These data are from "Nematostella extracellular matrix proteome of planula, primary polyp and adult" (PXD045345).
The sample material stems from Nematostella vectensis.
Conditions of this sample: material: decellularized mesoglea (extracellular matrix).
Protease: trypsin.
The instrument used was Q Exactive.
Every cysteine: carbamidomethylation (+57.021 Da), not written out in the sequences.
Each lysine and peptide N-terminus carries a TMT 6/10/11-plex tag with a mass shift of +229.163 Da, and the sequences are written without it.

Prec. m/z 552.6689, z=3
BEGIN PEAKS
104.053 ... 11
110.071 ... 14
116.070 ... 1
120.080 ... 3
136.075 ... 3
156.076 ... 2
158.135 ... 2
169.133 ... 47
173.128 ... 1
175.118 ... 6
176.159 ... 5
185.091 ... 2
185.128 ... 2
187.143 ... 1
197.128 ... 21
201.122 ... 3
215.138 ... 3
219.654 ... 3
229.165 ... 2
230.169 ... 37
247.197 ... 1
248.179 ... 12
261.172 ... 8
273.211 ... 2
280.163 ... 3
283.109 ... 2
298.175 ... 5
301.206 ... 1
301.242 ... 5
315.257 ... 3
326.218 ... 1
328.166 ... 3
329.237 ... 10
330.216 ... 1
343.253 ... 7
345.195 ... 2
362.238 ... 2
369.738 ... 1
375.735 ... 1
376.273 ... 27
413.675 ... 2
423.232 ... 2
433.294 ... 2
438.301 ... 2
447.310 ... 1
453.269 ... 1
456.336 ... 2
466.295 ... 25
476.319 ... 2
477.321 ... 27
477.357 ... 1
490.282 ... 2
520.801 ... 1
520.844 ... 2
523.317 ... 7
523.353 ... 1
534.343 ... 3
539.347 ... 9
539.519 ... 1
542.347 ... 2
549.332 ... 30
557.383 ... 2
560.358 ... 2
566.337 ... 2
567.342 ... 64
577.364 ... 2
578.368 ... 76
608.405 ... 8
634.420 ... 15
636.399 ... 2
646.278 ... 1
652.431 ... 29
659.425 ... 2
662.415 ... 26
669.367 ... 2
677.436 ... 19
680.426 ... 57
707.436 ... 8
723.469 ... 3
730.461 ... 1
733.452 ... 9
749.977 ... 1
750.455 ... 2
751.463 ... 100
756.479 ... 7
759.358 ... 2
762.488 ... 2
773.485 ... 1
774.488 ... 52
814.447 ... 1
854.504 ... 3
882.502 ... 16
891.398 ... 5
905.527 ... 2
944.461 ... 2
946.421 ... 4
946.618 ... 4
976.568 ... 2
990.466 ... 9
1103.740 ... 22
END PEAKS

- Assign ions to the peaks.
  751.46: b5, 578.37: y3, 567.34: b3, 680.43: b4, 774.49: y5, 169.13: int(PV-CO), 230.17: cleaved tag, 549.33: b3-H2O, 652.43: a4, 477.32: y2, 376.27: y1, 662.42: b4-H2O, 466.30: b2, 197.13: int(PV), 677.44: y4, 882.50: b6, 110.07: imm. H, 104.05: imm. M, 329.24: b1, 733.45: b5-H2O, 539.35: a3, 756.48: y5-H2O, 301.24: a1, 298.18: int(PVT), 854.50: a6, 280.16: int(PVT-H2O), 215.14: int(TL), 328.17: int(MPV), 723.47: a5, 201.12: int(VT), 976.57: y7, 560.36: y3-H2O, 423.23: int(HTLA), 905.53: y6, 659.43: y4-H2O, 438.30: a2, 185.13: int(LA), 490.28: b7++, 187.14: int(TL-CO), 330.22: y4-H2O++, 173.13: int(VT-CO), 453.27: y6++

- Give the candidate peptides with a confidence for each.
  VHTLAMPVTTK [99%]

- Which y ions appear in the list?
  y1, y2, y3, y4, y5, y6 and y7.

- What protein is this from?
  Protein transport protein SEC24 (NEMVEDRAFT_v1g142809, A7T276), residues 477 to 487.

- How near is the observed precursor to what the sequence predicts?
  By calculation the m/z is 552.6688, which means an error of +0.2 ppm.